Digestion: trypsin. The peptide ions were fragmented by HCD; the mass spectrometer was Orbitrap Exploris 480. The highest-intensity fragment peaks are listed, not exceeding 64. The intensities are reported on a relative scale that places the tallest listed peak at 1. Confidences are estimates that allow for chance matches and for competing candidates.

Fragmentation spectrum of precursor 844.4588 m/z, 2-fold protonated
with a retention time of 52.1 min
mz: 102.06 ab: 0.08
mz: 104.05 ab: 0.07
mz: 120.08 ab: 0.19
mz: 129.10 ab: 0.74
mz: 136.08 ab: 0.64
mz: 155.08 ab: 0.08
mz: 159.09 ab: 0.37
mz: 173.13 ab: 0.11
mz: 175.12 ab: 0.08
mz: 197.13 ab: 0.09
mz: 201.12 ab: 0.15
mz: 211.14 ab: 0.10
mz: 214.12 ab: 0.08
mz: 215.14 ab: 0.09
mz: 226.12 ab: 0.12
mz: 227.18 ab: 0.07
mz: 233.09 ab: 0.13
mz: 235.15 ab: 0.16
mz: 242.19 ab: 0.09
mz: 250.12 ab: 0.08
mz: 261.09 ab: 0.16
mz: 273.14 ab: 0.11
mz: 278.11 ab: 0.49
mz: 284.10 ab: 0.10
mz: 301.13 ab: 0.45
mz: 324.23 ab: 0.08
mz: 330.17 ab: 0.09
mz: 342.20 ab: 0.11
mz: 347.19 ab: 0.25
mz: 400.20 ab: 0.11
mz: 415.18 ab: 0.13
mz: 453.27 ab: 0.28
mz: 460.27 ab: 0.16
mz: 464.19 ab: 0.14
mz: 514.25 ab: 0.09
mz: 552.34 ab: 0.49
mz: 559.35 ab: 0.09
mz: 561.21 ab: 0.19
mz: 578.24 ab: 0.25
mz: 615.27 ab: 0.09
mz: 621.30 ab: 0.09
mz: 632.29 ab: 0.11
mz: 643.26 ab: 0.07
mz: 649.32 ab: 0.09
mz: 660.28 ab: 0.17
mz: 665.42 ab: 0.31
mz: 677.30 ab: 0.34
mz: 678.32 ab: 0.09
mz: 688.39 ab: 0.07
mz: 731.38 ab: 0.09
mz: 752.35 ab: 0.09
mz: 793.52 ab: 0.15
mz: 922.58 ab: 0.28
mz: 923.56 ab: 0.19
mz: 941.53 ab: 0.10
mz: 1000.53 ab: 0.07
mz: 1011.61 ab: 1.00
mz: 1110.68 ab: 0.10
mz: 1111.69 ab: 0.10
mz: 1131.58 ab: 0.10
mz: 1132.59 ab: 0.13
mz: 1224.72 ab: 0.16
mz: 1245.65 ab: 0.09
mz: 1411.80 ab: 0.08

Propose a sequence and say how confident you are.
YNWNVPILEVLKEA (prob. 0.99)

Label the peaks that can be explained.
347.19,y3
460.27,y4
559.35,y5
688.39,y6
1011.61,y9
1110.68,y10
1224.72,y11
278.11,b2
464.19,b3
578.24,b4
677.30,b5
1000.53,b8
330.17,y3-17
261.09,b2-17
561.21,b4-17
660.28,b5-17
250.12,a2
197.13,internal VP
211.14,internal PI
214.12,internal NV
227.18,internal IL
242.19,internal LK
273.14,internal NW-28
301.13,internal NW
324.23,internal PIL
342.20,internal LEV
400.20,internal WNV
453.27,internal PILE
514.25,internal NWNV
552.34,internal PILEV
665.42,internal PILEVL
102.06,immonium E
136.08,immonium Y
159.09,immonium W